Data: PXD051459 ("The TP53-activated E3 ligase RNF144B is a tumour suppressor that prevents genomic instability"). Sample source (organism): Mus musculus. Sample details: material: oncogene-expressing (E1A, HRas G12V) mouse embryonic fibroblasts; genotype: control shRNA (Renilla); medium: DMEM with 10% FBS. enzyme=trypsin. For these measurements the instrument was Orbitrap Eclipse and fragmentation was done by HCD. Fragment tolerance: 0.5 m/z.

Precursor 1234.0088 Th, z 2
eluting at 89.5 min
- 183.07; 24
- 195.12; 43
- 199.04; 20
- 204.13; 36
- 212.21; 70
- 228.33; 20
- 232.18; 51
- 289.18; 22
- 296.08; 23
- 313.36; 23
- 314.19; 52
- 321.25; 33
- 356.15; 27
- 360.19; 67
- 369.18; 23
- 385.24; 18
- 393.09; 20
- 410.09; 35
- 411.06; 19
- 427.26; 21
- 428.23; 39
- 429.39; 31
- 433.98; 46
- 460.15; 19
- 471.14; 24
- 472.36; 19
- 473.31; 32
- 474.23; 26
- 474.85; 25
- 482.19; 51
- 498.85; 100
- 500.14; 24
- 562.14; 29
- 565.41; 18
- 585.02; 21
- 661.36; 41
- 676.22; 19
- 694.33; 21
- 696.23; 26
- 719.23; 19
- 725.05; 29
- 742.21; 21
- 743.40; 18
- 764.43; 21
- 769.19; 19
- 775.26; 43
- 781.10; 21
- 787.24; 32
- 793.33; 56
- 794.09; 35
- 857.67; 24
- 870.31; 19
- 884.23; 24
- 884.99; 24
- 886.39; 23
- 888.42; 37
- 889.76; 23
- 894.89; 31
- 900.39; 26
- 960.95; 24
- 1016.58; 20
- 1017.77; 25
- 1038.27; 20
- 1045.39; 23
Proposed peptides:
1. NPTDAC(cam)QLNYDMHNPFDIC(cam)AA | secure, 99%
Molecular formula: C103H151N29O36S3 | Theoretical neutral mass: 2466.0039 Da | Error: -0.3 ppm | Bond coverage: 9 of 20 | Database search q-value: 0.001 | Protein match: Coatomer subunit alpha (Copa, Q8CIE6) | Location: 1151-1171 | Organism: Mus musculus | Observed mass: 2466.003 Da | Cleavage: one end was not made by the enzyme
Peak labels: 195.12 -> b2-NH3, 212.21 -> b2, 296.08 -> b3-NH3, 313.36 -> b3, 321.25 -> y3, 410.09 -> b4-H2O, 428.23 -> b4, 433.98 -> y4, 471.14 -> a5, 482.19 -> b5-NH3, 696.23 -> y6, 769.19 -> b7-H2O, 787.24 -> b7, 793.33 -> y7, 900.39 -> b8